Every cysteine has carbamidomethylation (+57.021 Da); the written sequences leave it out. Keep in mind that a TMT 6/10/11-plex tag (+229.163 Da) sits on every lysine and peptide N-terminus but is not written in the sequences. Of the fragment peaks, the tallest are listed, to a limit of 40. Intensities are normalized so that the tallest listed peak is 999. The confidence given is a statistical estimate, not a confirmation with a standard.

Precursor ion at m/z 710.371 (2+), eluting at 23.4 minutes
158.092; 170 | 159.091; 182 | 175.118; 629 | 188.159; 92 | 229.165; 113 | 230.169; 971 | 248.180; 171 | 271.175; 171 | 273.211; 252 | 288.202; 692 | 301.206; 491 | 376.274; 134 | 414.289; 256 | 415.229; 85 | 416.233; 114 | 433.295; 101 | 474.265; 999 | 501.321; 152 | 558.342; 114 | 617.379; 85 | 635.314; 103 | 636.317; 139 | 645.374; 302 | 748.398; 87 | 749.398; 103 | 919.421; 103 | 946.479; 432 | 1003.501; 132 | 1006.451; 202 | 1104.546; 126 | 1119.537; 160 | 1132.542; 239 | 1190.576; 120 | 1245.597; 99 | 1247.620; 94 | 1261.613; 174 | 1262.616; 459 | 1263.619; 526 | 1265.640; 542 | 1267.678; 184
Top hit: ALSGSWDGELR
Estimated probability: 0.99
Alternative assignments: -
Modified residues: only the fixed ones
Monoisotopic mass: 1418.7357 Da
Intensity explained: 67%
Backbone bonds with an ion: 9 of 10
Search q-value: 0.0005
Precursor neutral mass: 1418.727 Da
Cleavage: one end was not made by the enzyme
Annotated peaks: 474.27 y4, 230.17 tag ion, 288.20 y2, 175.12 y1, 301.21 b1, 946.48 b7, 645.37 b5, 414.29 b2, 273.21 a1, 1132.54 b9, 1006.45 y9, 159.09 imm(W), 271.18 y2-NH3, 158.09 y1-NH3, 1119.54 y10, 501.32 b3, 1003.50 b8, 1104.55 a9, 558.34 b4, 919.42 y8, 617.38 a5

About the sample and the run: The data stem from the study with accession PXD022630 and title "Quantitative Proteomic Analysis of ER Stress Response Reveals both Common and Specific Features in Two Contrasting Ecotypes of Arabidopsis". The biological material was derived from Arabidopsis thaliana. Sample conditions: material: whole seedlings. Enzyme used for proteolysis: trypsin. The peptide ions were fragmented by HCD; the mass spectrometer was Q Exactive.